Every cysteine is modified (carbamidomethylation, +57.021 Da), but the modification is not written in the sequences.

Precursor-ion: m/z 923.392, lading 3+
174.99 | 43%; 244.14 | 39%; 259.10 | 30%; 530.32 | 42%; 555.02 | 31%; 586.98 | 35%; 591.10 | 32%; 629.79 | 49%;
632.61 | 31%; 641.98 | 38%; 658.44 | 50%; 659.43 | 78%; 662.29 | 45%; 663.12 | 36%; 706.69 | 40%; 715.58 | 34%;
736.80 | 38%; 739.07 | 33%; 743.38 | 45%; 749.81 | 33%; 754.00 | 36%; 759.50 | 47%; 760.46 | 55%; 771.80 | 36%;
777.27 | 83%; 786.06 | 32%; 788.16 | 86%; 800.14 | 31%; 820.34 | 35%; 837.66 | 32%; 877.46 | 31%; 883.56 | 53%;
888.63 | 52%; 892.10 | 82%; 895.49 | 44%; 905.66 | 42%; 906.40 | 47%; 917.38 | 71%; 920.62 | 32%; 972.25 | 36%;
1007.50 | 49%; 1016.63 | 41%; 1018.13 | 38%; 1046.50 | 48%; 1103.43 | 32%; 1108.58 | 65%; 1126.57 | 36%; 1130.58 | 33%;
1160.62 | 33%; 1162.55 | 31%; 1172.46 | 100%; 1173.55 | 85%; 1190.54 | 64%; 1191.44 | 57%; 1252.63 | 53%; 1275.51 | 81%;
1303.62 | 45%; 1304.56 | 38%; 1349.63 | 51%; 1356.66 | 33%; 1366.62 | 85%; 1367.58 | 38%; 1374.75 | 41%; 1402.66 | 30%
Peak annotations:
530.32 b4
659.43 b5
662.29 y5
777.27 y6
906.40 y7
917.38 b7
1007.50 y8
1046.50 b8
1103.43 b9
1108.58 y9
1172.46 b10-H2O
1173.55 b10-H2O M+1
1190.54 b10
1191.44 b10 M+1
1252.63 y11
1303.62 b11
1304.56 b11 M+1
1366.62 y12
1367.58 y12 M+1
1402.66 b12
Peptide candidates: {"REDEEEEEGSIVNGSTTEDEEQTR": "99%"}
Modifications: none
Calculated monoisotopic mass: 2767.1540 Da
Intensity explained: 39%
Protein's organism: Mus musculus
Stretches of unproven order: R1-E4, G14-S15, E20-R24

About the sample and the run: The biological source of the sample is Mus musculus. The study asks how the C-terminal domain of the transcriptional coactivator PGC-1α binds RNA and assembles protein complexes in muscle cells. Recombinant His-tagged PGC-1α CTD was used to pull down interacting proteins from C2C12 myotube nuclear extracts, with or without RNase treatment, against no-bait controls; TMT proteomics was also performed. Peptides were generated by digestion with trypsin. Fragment m/z values are accurate only to about 0.5.